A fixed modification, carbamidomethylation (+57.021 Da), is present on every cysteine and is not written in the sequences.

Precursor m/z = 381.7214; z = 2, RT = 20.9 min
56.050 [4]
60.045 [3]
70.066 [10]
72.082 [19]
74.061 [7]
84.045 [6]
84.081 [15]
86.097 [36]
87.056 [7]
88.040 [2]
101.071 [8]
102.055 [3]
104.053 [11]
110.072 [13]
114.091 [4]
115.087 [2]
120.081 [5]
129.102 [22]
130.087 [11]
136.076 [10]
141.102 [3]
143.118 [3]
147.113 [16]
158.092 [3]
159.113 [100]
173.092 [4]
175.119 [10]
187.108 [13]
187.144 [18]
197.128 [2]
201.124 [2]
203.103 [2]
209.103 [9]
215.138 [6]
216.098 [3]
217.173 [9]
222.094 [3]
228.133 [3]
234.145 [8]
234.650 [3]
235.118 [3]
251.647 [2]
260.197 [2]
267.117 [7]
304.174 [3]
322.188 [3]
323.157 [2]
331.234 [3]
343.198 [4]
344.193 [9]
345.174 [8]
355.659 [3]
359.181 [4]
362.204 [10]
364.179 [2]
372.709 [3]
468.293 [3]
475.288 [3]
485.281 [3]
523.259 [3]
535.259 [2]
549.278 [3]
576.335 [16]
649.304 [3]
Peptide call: SVTIQSK
ID confidence: 0.95
Intensity explained: 66% | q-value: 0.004 | Organism: Mus musculus | Observed mass: 761.428 Da | Residues the ladder does not order: S1-V2
What each peak is:
56.050 [4] ?
60.045 [3] a1
70.066 [10] ?
72.082 [19] imm. V
74.061 [7] imm. T
84.045 [6] imm. Q-17
84.081 [15] imm. K-17
86.097 [36] imm. L/I
87.056 [7] ?
88.040 [2] ?
101.071 [8] imm. Q
102.055 [3] ?
104.053 [11] ?
110.072 [13] ?
114.091 [4] ?
115.087 [2] ?
120.081 [5] ?
129.102 [22] y1-18
130.087 [11] y1-17
136.076 [10] ?
141.102 [3] ?
143.118 [3] ?
147.113 [16] y1
158.092 [3] ?
159.113 [100] a2
173.092 [4] ?
175.119 [10] ?
187.108 [13] b2
187.144 [18] int. TI-28
197.128 [2] int. TI-18
201.124 [2] int. VT
203.103 [2] ?
209.103 [9] ?
215.138 [6] int. TI
216.098 [3] int. QS
217.173 [9] ?
222.094 [3] ?
228.133 [3] ?
234.145 [8] y2
234.650 [3] ?
235.118 [3] ?
251.647 [2] ?
260.197 [2] ?
267.117 [7] ?
304.174 [3] ?
322.188 [3] ?
323.157 [2] ?
331.234 [3] ?
343.198 [4] int. TIQ
344.193 [9] y3-18
345.174 [8] y3-17
355.659 [3] ?
359.181 [4] ?
362.204 [10] y3
364.179 [2] ?
372.709 [3] ?
468.293 [3] ?
475.288 [3] y4
485.281 [3] ?
523.259 [3] ?
535.259 [2] ?
549.278 [3] ?
576.335 [16] y5
649.304 [3] ?

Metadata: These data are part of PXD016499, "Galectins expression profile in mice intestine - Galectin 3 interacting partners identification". Species of origin: Mus musculus. The sample: strain: C57BL/6; material: jejunum enterocytes. Protein digestion was performed with trypsin. Peptide fragmentation: HCD.